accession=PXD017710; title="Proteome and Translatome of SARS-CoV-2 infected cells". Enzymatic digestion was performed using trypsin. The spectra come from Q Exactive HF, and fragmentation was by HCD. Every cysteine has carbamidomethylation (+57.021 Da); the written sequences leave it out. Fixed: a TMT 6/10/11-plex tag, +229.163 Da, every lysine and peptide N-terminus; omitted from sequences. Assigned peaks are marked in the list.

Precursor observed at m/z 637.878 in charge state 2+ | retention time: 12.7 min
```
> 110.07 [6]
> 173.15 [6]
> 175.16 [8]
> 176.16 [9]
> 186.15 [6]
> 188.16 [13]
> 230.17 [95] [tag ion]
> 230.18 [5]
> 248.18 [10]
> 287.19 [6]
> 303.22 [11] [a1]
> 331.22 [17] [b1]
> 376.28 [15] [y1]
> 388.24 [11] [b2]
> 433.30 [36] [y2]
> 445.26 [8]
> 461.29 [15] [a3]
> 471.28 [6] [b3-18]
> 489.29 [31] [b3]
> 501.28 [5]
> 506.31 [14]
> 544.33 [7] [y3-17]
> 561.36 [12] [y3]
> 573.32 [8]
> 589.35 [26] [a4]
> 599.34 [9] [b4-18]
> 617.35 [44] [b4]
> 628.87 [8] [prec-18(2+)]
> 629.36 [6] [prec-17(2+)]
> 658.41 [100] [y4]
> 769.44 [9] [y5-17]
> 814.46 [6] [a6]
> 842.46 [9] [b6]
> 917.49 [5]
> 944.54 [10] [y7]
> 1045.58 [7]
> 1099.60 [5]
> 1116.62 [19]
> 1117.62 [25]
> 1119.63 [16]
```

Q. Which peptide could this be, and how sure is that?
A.
1. TGTQPQGK: very high

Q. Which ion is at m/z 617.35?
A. The annotation at m/z 617.35 is b4, which stands for the first 4 residues (TGTQ), charge 1+.